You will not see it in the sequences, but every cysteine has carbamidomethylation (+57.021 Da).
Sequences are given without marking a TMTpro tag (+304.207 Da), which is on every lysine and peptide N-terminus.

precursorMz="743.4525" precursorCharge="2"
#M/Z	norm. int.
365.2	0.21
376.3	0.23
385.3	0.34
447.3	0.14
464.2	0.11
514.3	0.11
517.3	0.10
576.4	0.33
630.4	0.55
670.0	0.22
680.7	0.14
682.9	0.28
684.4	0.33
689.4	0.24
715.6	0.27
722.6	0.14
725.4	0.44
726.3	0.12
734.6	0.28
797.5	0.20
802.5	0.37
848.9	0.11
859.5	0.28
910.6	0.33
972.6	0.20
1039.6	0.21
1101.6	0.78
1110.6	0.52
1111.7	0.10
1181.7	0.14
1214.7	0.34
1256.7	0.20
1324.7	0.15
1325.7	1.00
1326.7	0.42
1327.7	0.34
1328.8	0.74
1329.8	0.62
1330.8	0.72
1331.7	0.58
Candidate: AAELLGIEIPR
Posterior probability: 99%
Chemical formula: C61[13C]7H117N15[15N]2O19
Precursor error: +1.2 ppm
Intensity explained: 41%
Precursor neutral mass: 1484.890 Da
Fragment ions:
ion	m/z
y3	385.3
y4	514.3
y6	684.4
y7	797.5
y8	910.6
y9	1039.6
y10	1110.6
b1	376.3
b2	447.3
b3	576.4
b4	689.4
b5	802.5
b6	859.5
b7	972.6
b8	1101.6
b9	1214.7
p-H2O²⁺	734.6
y10 13C	1111.7

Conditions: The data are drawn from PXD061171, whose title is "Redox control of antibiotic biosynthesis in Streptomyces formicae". Source organism: Streptomyces formicae. Digest: trypsin. Recorded with CID fragmentation (instrument: Orbitrap Eclipse). Fragment tolerance: 0.5 m/z.